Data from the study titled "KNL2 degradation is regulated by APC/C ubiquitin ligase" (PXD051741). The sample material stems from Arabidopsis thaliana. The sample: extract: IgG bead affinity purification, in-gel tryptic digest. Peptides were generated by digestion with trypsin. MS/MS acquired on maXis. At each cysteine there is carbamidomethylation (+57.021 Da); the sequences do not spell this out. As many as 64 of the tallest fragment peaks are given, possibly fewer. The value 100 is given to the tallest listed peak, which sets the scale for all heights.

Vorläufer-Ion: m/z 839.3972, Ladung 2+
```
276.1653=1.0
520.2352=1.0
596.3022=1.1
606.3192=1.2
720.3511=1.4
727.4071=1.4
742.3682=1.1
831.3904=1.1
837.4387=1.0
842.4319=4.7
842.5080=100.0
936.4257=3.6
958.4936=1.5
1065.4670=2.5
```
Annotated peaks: {"276.1653": "y2 +TR", "520.2352": "y4 +ED", "720.3511": "y6 +SL", "936.4257": "y8 +SE", "1065.4670": "y9 +E", "742.3682": "b7", "831.3904": "y7-H2O", "596.3022": "b6-NH3"}
Possible peptides:
  AVTNNLESESLEDTR	strong
Formula: C67H112N20O30 | Monoisotopic mass: 1676.7853 Da | Bonds covered: 5 of 14 | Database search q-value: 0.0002 | Stretches of unproven order: A1-L6, S8-E9, S10-L11, E12-D13, T14-R15